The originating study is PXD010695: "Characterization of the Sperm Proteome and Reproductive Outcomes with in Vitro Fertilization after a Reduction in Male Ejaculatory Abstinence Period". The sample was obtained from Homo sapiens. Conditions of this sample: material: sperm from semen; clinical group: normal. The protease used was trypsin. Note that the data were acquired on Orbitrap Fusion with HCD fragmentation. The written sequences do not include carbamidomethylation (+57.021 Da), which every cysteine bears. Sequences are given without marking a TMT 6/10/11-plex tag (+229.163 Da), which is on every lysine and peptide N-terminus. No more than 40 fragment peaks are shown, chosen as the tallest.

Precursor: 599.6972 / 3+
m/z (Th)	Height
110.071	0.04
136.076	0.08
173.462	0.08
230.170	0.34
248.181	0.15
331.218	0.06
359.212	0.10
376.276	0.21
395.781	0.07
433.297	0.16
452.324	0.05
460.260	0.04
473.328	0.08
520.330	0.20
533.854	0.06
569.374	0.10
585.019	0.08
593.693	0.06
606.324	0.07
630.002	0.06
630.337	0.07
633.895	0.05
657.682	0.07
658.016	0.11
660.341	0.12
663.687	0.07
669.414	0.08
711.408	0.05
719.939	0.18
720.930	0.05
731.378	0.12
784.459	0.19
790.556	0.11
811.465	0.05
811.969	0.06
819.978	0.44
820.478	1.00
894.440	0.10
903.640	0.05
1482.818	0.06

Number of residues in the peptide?
Length: 10 residues.

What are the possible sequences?
* ETAEAYLGKK, probability 0.98

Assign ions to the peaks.
376.276 = y1; 790.556 = y3; 395.781 = y3^2; 903.640 = y4; 452.324 = y4^2; 533.854 = y5^2; 569.374 = y6^2; 633.895 = y7^2; 669.414 = y8^2; 719.939 = y9^2; 359.212 = b1; 460.260 = b2; 660.341 = b4; 731.378 = b5; 894.440 = b6; 711.408 = b9^2; 331.218 = a1; 593.693 = p-18^3; 136.076 = imm Y; 230.170 = tag ion